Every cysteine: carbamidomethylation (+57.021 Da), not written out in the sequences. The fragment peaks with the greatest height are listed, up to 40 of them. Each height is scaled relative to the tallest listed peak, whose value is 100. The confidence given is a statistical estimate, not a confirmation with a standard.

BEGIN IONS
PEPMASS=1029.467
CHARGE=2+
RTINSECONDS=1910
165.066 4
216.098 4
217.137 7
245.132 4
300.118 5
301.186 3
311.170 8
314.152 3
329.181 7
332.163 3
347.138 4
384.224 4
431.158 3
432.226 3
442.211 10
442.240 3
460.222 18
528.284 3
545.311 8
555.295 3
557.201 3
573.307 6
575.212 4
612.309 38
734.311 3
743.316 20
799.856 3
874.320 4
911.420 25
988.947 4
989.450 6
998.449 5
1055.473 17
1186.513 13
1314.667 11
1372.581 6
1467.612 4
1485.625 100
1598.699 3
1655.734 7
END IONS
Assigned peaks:
  442.24 y4
  612.31 y6 +P[Oxidation]G
  911.42 y9 +P[Oxidation]GE
  998.45 y10 +S
  1055.47 y11 +G
  1186.51 y12 +M
  1372.58 y14 +GE
  1485.63 y15 +P[Oxidation]
  743.32 y15(2+)
  1598.70 y16 +L
  799.86 y16(2+)
  1655.73 y17 +G
  245.13 b2 +MI
  332.16 b3 +S
  460.22 b5 +AG
  573.31 b6 +L
  1467.61 y15-H2O
  734.31 y15-H2O(2+)
  314.15 b3-H2O
  442.21 b5-H2O
  555.30 b6-H2O
  217.14 a2
  432.23 a5
  545.31 a6
  216.10 SAG internal
  300.12 P[Oxidation]GE internal
  329.18 ISAG internal
  431.16 P[Oxidation]GEM internal
  575.21 P[Oxidation]GEMGS internal
Leading candidate: MISAGLP[Oxidation]GEMGSP[Oxidation]GEP[Oxidation]GPP[Oxidation]GR (leaning)

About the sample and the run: The sample was sourced from Homo sapiens. Sample details: material: right atrium biopsy; clinical group: mitral valve regurgitation; fraction: 6. Cleavage enzyme: trypsin. Tandem mass spectra were obtained on Q Exactive by means of HCD fragmentation.